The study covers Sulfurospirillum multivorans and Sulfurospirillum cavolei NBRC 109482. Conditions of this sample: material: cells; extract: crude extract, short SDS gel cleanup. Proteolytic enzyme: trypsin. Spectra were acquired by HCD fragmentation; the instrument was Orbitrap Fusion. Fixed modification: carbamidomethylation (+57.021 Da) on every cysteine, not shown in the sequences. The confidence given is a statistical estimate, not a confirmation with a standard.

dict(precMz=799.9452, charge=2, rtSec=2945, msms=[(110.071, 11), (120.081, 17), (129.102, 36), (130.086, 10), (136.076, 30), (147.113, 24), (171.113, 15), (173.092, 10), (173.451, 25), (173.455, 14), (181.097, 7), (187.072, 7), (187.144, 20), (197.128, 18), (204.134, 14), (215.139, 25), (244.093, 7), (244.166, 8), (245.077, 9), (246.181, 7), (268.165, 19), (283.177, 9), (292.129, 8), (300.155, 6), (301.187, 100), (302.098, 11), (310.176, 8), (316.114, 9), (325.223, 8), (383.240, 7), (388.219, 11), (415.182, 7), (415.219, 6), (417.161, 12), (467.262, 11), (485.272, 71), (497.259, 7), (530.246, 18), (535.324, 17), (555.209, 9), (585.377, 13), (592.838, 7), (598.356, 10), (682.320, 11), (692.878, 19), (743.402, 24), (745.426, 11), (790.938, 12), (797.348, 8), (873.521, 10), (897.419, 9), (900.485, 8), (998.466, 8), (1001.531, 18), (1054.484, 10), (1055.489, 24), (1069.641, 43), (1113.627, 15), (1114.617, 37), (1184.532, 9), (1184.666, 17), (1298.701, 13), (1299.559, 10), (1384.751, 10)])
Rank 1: ITAEDPVKFIPSPGK
Match confidence: 99%
Next best: none in contention
Chemical formula: C74H119N17O22
Calculated mass: 1597.8716 Da
Explained intensity: 70%
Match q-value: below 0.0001
Order not shown by the fragments: A3-E4, P6-V7
Assignments:
y1 147.113
y2 204.134
y3 301.187
y4 388.219
y5 485.272
y6 598.356
y7 745.426
y8 873.521
y10 1069.641
y10(2+) 535.324
y11 1184.666
y11(2+) 592.838
y13 1384.751
y13(2+) 692.878
y14(2+) 743.402
b2 215.139
b4 415.219
b5 530.246
b9 1001.531
b10 1114.617
b12 1298.701
y1-H2O 129.102
y1-NH3 130.086
y3-H2O 283.177
y5-H2O 467.262
b2-H2O 197.128
b3-H2O 268.165
a2 187.144
parent-H2O(2+) 790.938
int TA 173.092
int ED 245.077
int AED 316.114
int PVK 325.223
int TAED 417.161
int PVKFI 585.377
imm. F 120.081